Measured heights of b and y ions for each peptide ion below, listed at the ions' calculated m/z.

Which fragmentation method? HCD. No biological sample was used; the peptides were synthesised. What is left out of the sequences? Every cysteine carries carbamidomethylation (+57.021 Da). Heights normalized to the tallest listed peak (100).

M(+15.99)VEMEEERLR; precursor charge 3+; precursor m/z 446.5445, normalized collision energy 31
- m/z: 595.7953 | h: 30 | id: y9(2+)
- m/z: 546.2611 | h: 100 | id: y8(2+)
- m/z: 481.7398 | h: 44 | id: y7(2+)
- m/z: 416.2196 | h: 16 | id: y6(2+)
- m/z: 376.1537 | h: 3 | id: b3
- m/z: 351.6983 | h: 12 | id: y5(2+)
- m/z: 288.2030 | h: 6 | id: y2
- m/z: 287.1770 | h: 32 | id: y4(2+)
- m/z: 247.1111 | h: 7 | id: b2
- m/z: 222.6557 | h: 5 | id: y3(2+)
- m/z: 175.1190 | h: 26 | id: y1

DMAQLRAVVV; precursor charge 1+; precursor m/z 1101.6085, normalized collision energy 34
- m/z: 986.5815 | h: 100 | id: y9
- m/z: 984.5295 | h: 18 | id: b9
- m/z: 885.4611 | h: 9 | id: b8
- m/z: 855.5411 | h: 4 | id: y8
- m/z: 786.3927 | h: 9 | id: b7
- m/z: 784.5040 | h: 2 | id: y7
- m/z: 715.3556 | h: 29 | id: b6
- m/z: 656.4454 | h: 6 | id: y6
- m/z: 559.2545 | h: 13 | id: b5
- m/z: 543.3613 | h: 6 | id: y5
- m/z: 446.1704 | h: 25 | id: b4
- m/z: 318.1118 | h: 16 | id: b3
- m/z: 247.0747 | h: 15 | id: b2

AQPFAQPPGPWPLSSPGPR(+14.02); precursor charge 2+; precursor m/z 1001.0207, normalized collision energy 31
- m/z: 1557.8173 | h: 2 | id: y15
- m/z: 1486.7802 | h: 4 | id: y14
- m/z: 1358.7216 | h: 71 | id: y13
- m/z: 1261.6688 | h: 15 | id: y12
- m/z: 1164.6160 | h: 7 | id: y11
- m/z: 1107.5946 | h: 4 | id: y10
- m/z: 901.4728 | h: 5 | id: y17(2+)
- m/z: 824.4625 | h: 10 | id: y8
- m/z: 740.3726 | h: 1 | id: b7
- m/z: 679.8644 | h: 100 | id: y13(2+)
- m/z: 643.3198 | h: 11 | id: b6
- m/z: 631.3380 | h: 5 | id: y12(2+)
- m/z: 614.3256 | h: 2 | id: y6
- m/z: 527.2936 | h: 1 | id: y5
- m/z: 515.2612 | h: 10 | id: b5
- m/z: 444.2242 | h: 30 | id: b4
- m/z: 440.2616 | h: 5 | id: y4
- m/z: 200.1030 | h: 8 | id: b2
- m/z: 189.1346 | h: 1 | id: y1

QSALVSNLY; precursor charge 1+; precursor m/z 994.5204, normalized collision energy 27
- m/z: 813.4465 | h: 26 | id: b8
- m/z: 708.3926 | h: 6 | id: y6
- m/z: 700.3624 | h: 17 | id: b7
- m/z: 595.3086 | h: 8 | id: y5
- m/z: 586.3195 | h: 14 | id: b6
- m/z: 499.2875 | h: 51 | id: b5
- m/z: 496.2402 | h: 9 | id: y4
- m/z: 409.2082 | h: 4 | id: y3
- m/z: 400.2191 | h: 100 | id: b4
- m/z: 295.1652 | h: 10 | id: y2
- m/z: 287.1350 | h: 58 | id: b3
- m/z: 216.0979 | h: 25 | id: b2

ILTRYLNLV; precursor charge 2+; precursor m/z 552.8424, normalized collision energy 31
- m/z: 991.5935 | h: 11 | id: y8
- m/z: 987.5986 | h: 21 | id: b8
- m/z: 878.5094 | h: 41 | id: y7
- m/z: 874.5145 | h: 100 | id: b7
- m/z: 777.4617 | h: 4 | id: y6
- m/z: 760.4716 | h: 19 | id: b6
- m/z: 647.3875 | h: 5 | id: b5
- m/z: 494.3029 | h: 3 | id: b8(2+)
- m/z: 484.3242 | h: 5 | id: b4
- m/z: 437.7609 | h: 11 | id: b7(2+)
- m/z: 380.7394 | h: 2 | id: b6(2+)
- m/z: 328.2231 | h: 1 | id: b3
- m/z: 231.1703 | h: 20 | id: y2
- m/z: 227.1754 | h: 17 | id: b2
- m/z: 118.0863 | h: 11 | id: y1

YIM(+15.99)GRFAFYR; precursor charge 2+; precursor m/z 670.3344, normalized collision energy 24
- m/z: 1165.5499 | h: 57 | id: b9
- m/z: 1002.4866 | h: 21 | id: b8
- m/z: 855.4182 | h: 11 | id: b7
- m/z: 784.3810 | h: 7 | id: b6
- m/z: 703.3562 | h: 42 | id: y5
- m/z: 637.3126 | h: 21 | id: b5
- m/z: 583.2786 | h: 6 | id: b9(2+)
- m/z: 556.2878 | h: 14 | id: y4
- m/z: 532.2607 | h: 12 | id: y8(2+)
- m/z: 485.2507 | h: 14 | id: y3
- m/z: 458.7430 | h: 14 | id: y7(2+)
- m/z: 424.1901 | h: 17 | id: b3
- m/z: 338.1823 | h: 9 | id: y2
- m/z: 277.1547 | h: 32 | id: b2
- m/z: 175.1190 | h: 100 | id: y1

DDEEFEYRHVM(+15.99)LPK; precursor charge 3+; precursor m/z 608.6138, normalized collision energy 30
- m/z: 1084.4218 | h: 1 | id: b8
- m/z: 854.9036 | h: 11 | id: y13(2+)
- m/z: 797.3901 | h: 85 | id: y12(2+)
- m/z: 790.8380 | h: 6 | id: b12(2+)
- m/z: 740.4124 | h: 5 | id: y6
- m/z: 734.2959 | h: 11 | id: b11(2+)
- m/z: 732.8688 | h: 89 | id: y11(2+)
- m/z: 668.3475 | h: 100 | id: y10(2+)
- m/z: 660.7782 | h: 1 | id: b10(2+)
- m/z: 603.3535 | h: 3 | id: y5
- m/z: 594.8134 | h: 34 | id: y9(2+)
- m/z: 530.2921 | h: 28 | id: y8(2+)
- m/z: 504.2850 | h: 8 | id: y4
- m/z: 489.1464 | h: 12 | id: b4
- m/z: 448.7604 | h: 5 | id: y7(2+)
- m/z: 370.7098 | h: 1 | id: y6(2+)
- m/z: 360.1038 | h: 28 | id: b3
- m/z: 357.2496 | h: 9 | id: y3
- m/z: 244.1656 | h: 54 | id: y2
- m/z: 231.0612 | h: 76 | id: b2
- m/z: 147.1128 | h: 8 | id: y1